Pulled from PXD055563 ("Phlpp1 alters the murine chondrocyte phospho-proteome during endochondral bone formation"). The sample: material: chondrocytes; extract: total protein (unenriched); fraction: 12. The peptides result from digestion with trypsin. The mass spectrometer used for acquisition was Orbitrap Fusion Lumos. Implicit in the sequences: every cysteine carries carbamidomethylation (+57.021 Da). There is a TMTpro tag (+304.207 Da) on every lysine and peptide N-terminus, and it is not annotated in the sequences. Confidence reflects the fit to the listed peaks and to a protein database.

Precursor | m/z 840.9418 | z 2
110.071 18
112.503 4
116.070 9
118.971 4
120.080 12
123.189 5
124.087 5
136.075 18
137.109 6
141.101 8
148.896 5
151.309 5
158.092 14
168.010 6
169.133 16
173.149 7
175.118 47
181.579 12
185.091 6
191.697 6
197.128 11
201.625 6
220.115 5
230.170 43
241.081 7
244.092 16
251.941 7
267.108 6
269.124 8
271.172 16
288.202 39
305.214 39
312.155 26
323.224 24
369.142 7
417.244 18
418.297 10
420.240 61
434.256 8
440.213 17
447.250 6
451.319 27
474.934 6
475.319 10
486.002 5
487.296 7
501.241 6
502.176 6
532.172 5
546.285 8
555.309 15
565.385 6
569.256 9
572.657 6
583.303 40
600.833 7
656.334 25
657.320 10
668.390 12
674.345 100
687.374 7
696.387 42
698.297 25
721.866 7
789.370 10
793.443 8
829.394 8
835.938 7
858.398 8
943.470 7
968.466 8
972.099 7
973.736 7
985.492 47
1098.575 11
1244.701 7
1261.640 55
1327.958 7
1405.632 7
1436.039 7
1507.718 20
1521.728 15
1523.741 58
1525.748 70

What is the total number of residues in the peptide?
The peptide has 11 residues.

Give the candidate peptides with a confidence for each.
1. DYIPVDQEELR (prob. 99%)

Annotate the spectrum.
y5 (674.345), b1 (420.240), y10 (1261.640), y1 (175.118), y8 (985.492), b3 (696.387), b2 (583.303), whole tag (305.214), y2 (288.202), internal PVD (312.155), y5-H2O (656.334), internal PVDQEE (698.297), immonium Y (136.075), y3 (417.244), internal PVDQ (440.213), internal PV-CO (169.133), internal DQ (244.092), y2-NH3 (271.172), a2 (555.309), y1-NH3 (158.092), a3 (668.390), y9 (1098.575), internal PV (197.128), y5-NH3 (657.320), y6 (789.370), internal PVDQE (569.256), y8-NH3 (968.466), y4 (546.285), b4 (793.443), internal DQEE (502.176)

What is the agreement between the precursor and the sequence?
Error in ppm: 0.0 (calculated m/z 840.9418).

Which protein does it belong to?
Cytoplasmic dynein 1 heavy chain 1 (Dync1h1, Q9JHU4), residues 2878 to 2888.

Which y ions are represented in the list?
y1, y2, y3, y4, y5, y6, y8, y9 and y10.

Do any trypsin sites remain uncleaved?
Count: 0.